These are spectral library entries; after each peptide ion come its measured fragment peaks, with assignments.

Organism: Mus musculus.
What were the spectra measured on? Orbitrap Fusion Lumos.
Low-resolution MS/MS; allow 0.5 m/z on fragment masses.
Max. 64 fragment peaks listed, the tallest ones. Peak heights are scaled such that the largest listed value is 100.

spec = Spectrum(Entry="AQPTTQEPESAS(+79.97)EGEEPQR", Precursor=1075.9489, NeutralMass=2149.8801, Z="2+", MZ=[126.03, 129.07, 136.06, 152.04, 180.97, 186.09, 199.08, 200.19, 208.14, 226.00, 227.07, 230.10, 250.18, 272.19, 276.12, 282.11, 287.22, 306.08, 306.95, 314.05, 324.91, 328.26, 330.05, 341.10, 348.10, 385.22, 400.22, 420.03, 426.04, 428.19, 442.18, 482.31, 499.74, 521.17, 529.28, 535.03, 542.00, 557.15, 558.23, 579.40, 604.05, 613.98, 640.38, 658.56, 715.36, 733.52, 769.13, 774.10, 848.29, 862.43, 863.69, 879.07, 880.22, 895.83, 978.28, 984.43, 1040.61, 1058.53, 1071.44, 1208.13, 1265.12, 1280.01, 1297.68, 1298.67], i=[13, 13, 100, 45, 18, 16, 22, 13, 20, 24, 12, 12, 15, 17, 12, 29, 15, 18, 19, 12, 12, 11, 30, 21, 33, 17, 41, 27, 16, 20, 11, 17, 23, 16, 33, 13, 22, 28, 12, 15, 17, 11, 15, 11, 15, 12, 14, 17, 22, 11, 18, 12, 18, 19, 23, 12, 12, 12, 12, 13, 16, 19, 85, 56], assignment=["", "", "", "", "", "", "", "", "", "", "", "", "", "", "", "", "", "", "", "", "", "", "", "", "", "", "y3", "", "", "", "", "b5-NH3", "", "", "y4", "", "y9²⁺", "", "", "", "", "", "y5-H2O", "y5", "y6", "", "", "", "", "", "", "y16-H3PO4²⁺", "", "", "", "y9-H3PO4", "y18²⁺", "", "y10-H3PO4", "", "", "", "y12-H3PO4", ""])
P(correct): 85%
Other candidates: AQPTTQEPES(+79.97)ASEGEEPQR (confidence 10%)